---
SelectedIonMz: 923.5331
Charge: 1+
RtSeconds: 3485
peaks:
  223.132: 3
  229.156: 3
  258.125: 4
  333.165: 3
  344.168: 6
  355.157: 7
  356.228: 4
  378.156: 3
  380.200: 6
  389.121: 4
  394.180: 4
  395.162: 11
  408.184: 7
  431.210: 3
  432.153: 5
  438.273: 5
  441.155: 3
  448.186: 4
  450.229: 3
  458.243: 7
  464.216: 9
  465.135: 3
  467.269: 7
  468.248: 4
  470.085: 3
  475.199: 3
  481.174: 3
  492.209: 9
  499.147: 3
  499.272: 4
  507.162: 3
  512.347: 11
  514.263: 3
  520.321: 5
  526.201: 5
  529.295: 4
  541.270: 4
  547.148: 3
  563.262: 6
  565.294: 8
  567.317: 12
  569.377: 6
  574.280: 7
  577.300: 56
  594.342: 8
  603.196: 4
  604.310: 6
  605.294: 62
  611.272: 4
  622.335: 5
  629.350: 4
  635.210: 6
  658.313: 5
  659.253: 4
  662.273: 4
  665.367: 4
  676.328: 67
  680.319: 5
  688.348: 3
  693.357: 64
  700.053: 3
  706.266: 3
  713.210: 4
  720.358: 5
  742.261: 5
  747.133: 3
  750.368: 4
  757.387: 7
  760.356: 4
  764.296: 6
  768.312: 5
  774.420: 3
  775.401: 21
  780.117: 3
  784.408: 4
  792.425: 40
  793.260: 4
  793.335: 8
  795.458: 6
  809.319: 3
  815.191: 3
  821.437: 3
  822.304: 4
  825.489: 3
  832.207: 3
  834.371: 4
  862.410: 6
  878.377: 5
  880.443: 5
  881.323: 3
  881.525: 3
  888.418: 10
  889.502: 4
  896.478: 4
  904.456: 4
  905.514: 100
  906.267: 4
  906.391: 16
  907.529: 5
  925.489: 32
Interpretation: QPEGPLAVL
Estimated probability: 99%
Formula: C42H70N10O13
Mass error: +14.6 ppm
Share of listed intensity explained: 48%
Bonds covered: 6 of 8
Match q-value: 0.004
Species: Homo sapiens
Precursor neutral mass: 922.526 Da
Residues whose order the peaks leave open: P2-E3, P5-L6
Fragment annotation: 355.157 (b3), 394.180 (b4-H2O), 395.162 (b4-NH3), 492.209 (b5-NH3), 512.347 (y5), 565.294 (int(PEGPLA)), 569.377 (y6), 604.310 (b6-H2O), 605.294 (b6-NH3), 622.335 (b6), 665.367 (a7), 676.328 (b7-NH3), 693.357 (b7), 774.420 (b8-H2O), 775.401 (b8-NH3), 792.425 (b8), 795.458 (y8), 905.514 (parent-H2O)

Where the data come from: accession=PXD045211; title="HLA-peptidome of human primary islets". Organism(s): Homo sapiens. The sample: material: pancreatic islets; clinical group: non-diabetic donor; treatment: none (untreated); extract: HLA class I-bound peptides (W6/32 immunoprecipitation). The workflow contained no protease digestion step. The peptides were measured on timsTOF SCP.